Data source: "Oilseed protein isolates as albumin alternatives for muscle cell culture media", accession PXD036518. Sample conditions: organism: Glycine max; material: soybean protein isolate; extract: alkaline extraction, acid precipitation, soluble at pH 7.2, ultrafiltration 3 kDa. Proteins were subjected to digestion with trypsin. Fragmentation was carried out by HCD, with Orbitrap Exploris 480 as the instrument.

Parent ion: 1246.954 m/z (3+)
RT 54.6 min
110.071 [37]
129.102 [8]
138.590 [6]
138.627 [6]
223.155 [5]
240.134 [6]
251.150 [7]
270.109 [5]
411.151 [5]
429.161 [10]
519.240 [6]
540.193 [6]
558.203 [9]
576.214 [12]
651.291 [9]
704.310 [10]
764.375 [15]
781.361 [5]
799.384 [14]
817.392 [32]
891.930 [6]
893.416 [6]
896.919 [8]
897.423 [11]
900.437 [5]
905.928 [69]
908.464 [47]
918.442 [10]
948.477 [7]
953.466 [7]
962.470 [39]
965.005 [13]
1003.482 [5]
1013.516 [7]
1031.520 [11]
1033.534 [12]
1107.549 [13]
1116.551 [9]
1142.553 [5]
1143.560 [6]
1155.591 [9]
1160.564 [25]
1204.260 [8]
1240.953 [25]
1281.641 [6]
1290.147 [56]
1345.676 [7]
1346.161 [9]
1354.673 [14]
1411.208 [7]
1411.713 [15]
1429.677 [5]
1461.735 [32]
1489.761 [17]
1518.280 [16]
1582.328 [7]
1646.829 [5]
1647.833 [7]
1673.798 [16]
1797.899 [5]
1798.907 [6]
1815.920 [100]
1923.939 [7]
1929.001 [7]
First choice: ESETEKITLEPGDMIHIPAGTPLYIVNRDENEK (confidence 99%)
Calculated mass: 3737.8458 Da
Backbone bonds with an ion: 16 of 32
Fragment matches: 110.07 imm(H), 129.10 y1-H2O, 223.16 int(IH-CO), 251.15 int(IH), 270.11 int(PGD), 429.16 b4-H2O, 519.24 y4, 558.20 b5-H2O, 576.21 b5, 651.29 int(PGDMIH), 704.31 b6, 799.38 b7-H2O, 817.39 b7, 896.92 b16-H2O(2+), 897.42 b16-NH3(2+), 900.44 b8-H2O, 905.93 b16(2+), 908.46 y16(2+), 918.44 b8, 953.47 b17-H2O(2+), 962.47 b17(2+), 965.01 y17(2+), 1003.48 y8, 1013.52 b9-H2O, 1031.52 b9, 1033.53 y18(2+), 1116.55 y9, 1142.55 b10-H2O, 1143.56 b10-H2O isotope, 1155.59 y20(2+), 1160.56 b10, 1240.95 precursor-H2O(3+), 1281.64 y23-NH3(2+), 1290.15 y23(2+), 1345.68 y24-H2O(2+), 1346.16 y24-NH3(2+), 1354.67 y24(2+), 1411.21 y25(2+), 1411.71 y25(2+) isotope, 1429.68 b13, 1461.74 y26(2+), 1489.76 y12, 1518.28 y27(2+), 1582.33 y28(2+), 1646.83 y29(2+), 1647.83 y14, 1673.80 b15, 1797.90 y16-H2O, 1798.91 y16-NH3, 1815.92 y16, 1923.94 b17, 1929.00 y17